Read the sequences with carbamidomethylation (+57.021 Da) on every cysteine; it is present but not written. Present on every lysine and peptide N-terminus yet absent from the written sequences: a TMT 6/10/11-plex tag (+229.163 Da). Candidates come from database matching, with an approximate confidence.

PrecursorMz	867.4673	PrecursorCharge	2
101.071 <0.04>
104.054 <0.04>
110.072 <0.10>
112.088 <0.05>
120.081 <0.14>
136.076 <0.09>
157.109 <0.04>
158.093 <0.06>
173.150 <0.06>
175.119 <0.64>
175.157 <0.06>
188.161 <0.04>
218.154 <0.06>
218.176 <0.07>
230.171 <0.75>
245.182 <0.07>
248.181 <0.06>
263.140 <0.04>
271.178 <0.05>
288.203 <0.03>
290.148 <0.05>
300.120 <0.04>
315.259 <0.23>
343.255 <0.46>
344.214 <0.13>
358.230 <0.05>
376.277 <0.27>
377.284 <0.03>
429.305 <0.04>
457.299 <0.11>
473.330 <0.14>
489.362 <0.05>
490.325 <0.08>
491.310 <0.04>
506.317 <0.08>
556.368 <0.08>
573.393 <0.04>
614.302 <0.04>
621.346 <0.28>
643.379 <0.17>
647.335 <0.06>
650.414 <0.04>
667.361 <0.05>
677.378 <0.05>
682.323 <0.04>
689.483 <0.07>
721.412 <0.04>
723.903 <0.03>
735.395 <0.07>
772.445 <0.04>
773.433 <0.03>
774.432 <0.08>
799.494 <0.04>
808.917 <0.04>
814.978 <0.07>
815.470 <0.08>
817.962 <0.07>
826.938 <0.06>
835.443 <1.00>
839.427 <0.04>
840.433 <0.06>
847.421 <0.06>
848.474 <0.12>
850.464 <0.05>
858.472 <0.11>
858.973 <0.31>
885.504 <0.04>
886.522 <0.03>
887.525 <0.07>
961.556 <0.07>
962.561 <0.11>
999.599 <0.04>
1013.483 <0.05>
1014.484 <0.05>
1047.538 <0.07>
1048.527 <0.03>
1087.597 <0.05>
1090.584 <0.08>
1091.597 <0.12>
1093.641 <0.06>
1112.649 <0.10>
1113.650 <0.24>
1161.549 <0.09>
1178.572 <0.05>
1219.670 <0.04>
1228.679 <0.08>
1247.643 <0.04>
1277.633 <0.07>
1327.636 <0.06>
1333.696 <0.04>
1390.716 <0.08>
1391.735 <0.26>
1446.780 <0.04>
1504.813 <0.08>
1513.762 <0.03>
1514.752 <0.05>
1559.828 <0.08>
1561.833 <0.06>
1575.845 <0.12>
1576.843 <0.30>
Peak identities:
175.12,y1 +R
647.34,y5
847.42,y7 +AE
1178.57,y9 +W(+31.99)I
1277.63,y10 +V
1390.72,y11 +I
344.21,b1 +N
457.30,b2 +I
556.37,b3 +V
774.43,b4 +W(+31.99)
887.53,b5 +I
1087.60,b7 +AE
1247.64,b8 +C
1559.83,b11 +IAQ
157.11,y1-H2O
158.09,y1-NH3
1161.55,y9-NH3
429.31,a2
858.47,prec-H2O^2+
101.07,Imm-Q
112.09,Imm-R-NH3
230.17,cleaved tag
Top hit: NIVW(+31.99)IAECIAQR, 90%
Monoisotopic mass: 1732.9133 Da
Precursor error: +3.9 ppm
Explained intensity: 27%
Protein: ATPase H+ transporting V0 subunit D1 (Atp6v0d1, F7FFW7)
Location: 390-401
Taxon: Rattus norvegicus
Residues the ladder does not order: A6-E7, I9-Q11

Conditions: Taxon: Rattus norvegicus. Recorded for this sample: material: adenohypophysis; multiplexed conditions: negative control and GnRH (gonadorelin) treated. The peptides come from proteins digested with trypsin. Acquisition: HCD on Q Exactive HF.